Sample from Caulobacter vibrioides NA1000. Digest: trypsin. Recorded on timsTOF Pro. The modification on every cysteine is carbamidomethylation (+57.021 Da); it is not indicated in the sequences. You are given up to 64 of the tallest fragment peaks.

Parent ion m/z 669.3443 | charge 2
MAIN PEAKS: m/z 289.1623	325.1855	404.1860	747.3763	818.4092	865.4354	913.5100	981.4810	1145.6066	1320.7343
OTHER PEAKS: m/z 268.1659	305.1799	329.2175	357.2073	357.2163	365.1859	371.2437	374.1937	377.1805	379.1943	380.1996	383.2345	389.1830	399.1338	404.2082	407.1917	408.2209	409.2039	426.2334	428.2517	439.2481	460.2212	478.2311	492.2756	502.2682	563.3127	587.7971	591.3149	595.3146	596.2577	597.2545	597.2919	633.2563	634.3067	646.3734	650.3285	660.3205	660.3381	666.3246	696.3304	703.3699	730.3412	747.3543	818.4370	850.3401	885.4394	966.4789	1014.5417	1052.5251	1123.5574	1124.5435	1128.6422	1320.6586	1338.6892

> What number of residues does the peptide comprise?
13 amino acid residues.

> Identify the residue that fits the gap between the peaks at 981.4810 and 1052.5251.
It works out to 71.0441, which fits alanine (A) (residue mass 71.0371).

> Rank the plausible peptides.
LTAAYAPFVN(+0.98)GGR
Confidence in the match: almost certain

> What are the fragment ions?
268.1659 [b3-H2O] | 289.1623 [y3] | 329.2175 [a4] | 357.2163 [b4] | 374.1937 [y7++] | 377.1805 [int. AAYA] | 404.1860 [y4] | 407.1917 [int. TAAY] | 502.2682 [b5-H2O] | 591.3149 [b6] | 650.3285 [y6] | 660.3381 [precursor-H2O++] | 747.3763 [y7] | 818.4092 [y8] | 981.4810 [y9] | 1052.5251 [y10] | 1123.5574 [y11]